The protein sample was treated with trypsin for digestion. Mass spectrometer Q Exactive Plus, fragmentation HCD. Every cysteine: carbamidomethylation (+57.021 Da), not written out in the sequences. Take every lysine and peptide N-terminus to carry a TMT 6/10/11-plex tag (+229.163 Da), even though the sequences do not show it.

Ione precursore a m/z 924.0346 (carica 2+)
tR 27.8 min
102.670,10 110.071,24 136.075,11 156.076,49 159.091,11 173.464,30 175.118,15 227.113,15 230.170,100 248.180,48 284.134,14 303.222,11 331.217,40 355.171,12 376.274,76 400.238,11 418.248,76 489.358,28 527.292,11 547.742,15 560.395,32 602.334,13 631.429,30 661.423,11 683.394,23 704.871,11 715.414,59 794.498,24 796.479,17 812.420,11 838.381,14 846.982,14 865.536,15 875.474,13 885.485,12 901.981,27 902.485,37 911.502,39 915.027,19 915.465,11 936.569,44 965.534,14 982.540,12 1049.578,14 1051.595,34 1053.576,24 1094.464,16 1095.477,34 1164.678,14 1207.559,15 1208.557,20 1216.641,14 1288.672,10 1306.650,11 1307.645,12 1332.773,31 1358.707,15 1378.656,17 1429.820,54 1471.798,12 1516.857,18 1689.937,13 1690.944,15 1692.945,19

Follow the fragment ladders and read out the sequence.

From precursor m/z 924.0346 and charge 2+, the neutral mass comes to 1846.055 Da.

y series, read from the C-terminus, starting from water plus a proton (19.018):
y1 376.274: +357.256 = K(+229.16)
y2 489.358: +113.084 = L/I
y3 560.395: +71.037 = A
y4 631.429: +71.034 = A
y5 794.498: +163.069 = Y
y6 865.536: +71.038 = A
y7 936.569: +71.033 = A
y8 1051.595: +115.026 = D
y9 1164.678: +113.083 = L/I
y11 1332.773: +168.095 = a gap that fits A + P (order open)
y12 1429.820: +97.047 = P
y13 1516.857: +87.037 = S
From the final y ion to the full peptide (MH+): 330.20 = T with the terminal +229.16

The b series is read from the N-terminus and starts from a proton (1.007):
b1 331.217: +330.210 = T with the terminal +229.16
b2 418.248: +87.031 = S
b? 683.394: +265.146 = a gap, not read here
b? 796.479: +113.085 = L/I
b? 911.502: +115.023 = D
b? 982.540: +71.038 = A
b? 1053.576: +71.036 = A
b? 1216.641: +163.065 = Y
b? 1358.707: +142.066 = possibly A + A
b? 1471.798: +113.091 = L/I
End of the b ladder to MH+ - H2O: 357.25 = K(+229.16)

Combined: TSP<168.095>LDAAYAALK. These steps give only the mass of each gap. Mass does not tell L from I, so L stands for either.

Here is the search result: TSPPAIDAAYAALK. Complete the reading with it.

168.095 = PA (calculated 168.090)
The whole peptide comes to 1846.061 Da, against 1846.055 measured.

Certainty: 99%
Annotated peaks: {"y1+": 376.274, "y2+": 489.358, "y3+": 560.395, "y4+": 631.429, "y5+": 794.498, "y6+": 865.536, "y7+": 936.569, "y8+": 1051.595, "y9+": 1164.678, "y11+": 1332.773, "y12+": 1429.820, "y12++": 715.414, "y13+": 1516.857, "b1+": 331.217, "b2+": 418.248, "b5+": 683.394, "b6+": 796.479, "b7+": 911.502, "b8+": 982.540, "b9+": 1053.576, "b10+": 1216.641, "b12+": 1358.707, "b13+": 1471.798, "b2-H2O+": 400.238, "a1+": 303.222, "p-H2O++": 915.027, "Imm-Y": 136.075, "whole tag": 230.170}